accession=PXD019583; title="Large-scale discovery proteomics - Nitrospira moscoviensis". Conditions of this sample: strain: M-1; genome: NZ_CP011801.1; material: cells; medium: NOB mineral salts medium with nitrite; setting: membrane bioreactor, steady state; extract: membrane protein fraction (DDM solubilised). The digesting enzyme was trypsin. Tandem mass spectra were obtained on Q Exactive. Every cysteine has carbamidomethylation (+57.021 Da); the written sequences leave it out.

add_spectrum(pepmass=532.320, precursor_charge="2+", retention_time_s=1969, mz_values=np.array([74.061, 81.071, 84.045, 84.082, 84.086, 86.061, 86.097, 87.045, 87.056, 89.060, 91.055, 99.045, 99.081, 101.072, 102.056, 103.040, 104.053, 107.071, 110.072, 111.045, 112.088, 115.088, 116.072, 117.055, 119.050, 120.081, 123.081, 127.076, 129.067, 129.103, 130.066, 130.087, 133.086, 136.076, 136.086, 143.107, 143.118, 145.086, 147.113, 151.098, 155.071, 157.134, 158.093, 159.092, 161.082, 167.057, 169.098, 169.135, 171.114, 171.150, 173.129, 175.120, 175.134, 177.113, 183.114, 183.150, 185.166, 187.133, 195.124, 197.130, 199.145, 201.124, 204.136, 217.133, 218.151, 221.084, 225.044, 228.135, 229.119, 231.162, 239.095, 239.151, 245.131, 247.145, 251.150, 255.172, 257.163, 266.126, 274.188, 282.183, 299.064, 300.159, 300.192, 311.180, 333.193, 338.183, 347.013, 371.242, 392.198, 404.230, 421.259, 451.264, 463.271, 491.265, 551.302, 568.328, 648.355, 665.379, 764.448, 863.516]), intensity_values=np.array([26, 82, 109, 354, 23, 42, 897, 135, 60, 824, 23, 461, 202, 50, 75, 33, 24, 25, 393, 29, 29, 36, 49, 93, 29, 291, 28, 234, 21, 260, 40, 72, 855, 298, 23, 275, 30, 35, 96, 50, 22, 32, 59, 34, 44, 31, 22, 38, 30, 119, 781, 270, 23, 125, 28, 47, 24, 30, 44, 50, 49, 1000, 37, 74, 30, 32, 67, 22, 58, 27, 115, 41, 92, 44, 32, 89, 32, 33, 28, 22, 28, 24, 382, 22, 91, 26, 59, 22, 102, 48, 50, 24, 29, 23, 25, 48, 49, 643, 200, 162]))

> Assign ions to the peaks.
y1 (175.120) | y2 (274.188) | y3 (421.259) | y4 (568.328) | y5 (665.379) | y5 2+ (333.193) | y6 (764.448) | y7 (863.516) | b2 (201.124) | b3 (300.192) | y1-NH3 (158.093) | y2-NH3 (257.163) | y3-NH3 (404.230) | y4-NH3 (551.302) | y5-NH3 (648.355) | b2-H2O (183.114) | b3-H2O (282.183) | a2 (173.129) | internal VP-CO (169.135) | internal VV-CO (171.150) | internal VP (197.130) | internal VV (199.145) | internal PF-CO (217.133) | internal PF (245.131) | internal FV (247.145) | internal PFF (392.198) | internal VPFF (491.265) | Imm-L/I (86.097) | Imm-R-NH3 (112.088) | Imm-F (120.081)

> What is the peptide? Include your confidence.
SLVVPFFVR, probability 0.99

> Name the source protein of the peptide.
histidine kinase (NITMOv2_0569, A0A0K2G7U8), residues 306 to 314.